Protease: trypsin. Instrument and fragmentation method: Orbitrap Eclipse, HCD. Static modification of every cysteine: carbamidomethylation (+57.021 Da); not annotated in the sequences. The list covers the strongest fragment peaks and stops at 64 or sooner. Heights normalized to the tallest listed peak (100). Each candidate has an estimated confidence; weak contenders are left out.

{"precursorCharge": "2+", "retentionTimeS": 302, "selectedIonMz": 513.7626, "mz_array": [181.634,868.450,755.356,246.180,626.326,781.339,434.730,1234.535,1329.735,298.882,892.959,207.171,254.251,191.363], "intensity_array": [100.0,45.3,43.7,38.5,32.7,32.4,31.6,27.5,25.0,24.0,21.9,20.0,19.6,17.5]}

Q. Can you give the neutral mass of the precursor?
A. The expression (m/z − 1.00728) × 2 evaluates to 1025.511 Da.

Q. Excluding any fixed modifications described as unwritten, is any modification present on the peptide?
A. None.

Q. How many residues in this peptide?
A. Residues: 9.

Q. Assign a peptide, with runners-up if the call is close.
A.
1. SALEHNEVK, probability 99%

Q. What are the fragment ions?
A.
868.450: y7
755.356: y6
246.180: y2
626.326: y5
781.339: b7
434.730: y7++

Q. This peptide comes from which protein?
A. SRP-independent targeting protein 3 (PHO88, P38264), residues 129 to 137.

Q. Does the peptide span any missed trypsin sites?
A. Missed cleavages: none.

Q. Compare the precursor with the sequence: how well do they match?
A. -3.4 ppm, based on a calculated m/z of 513.7644.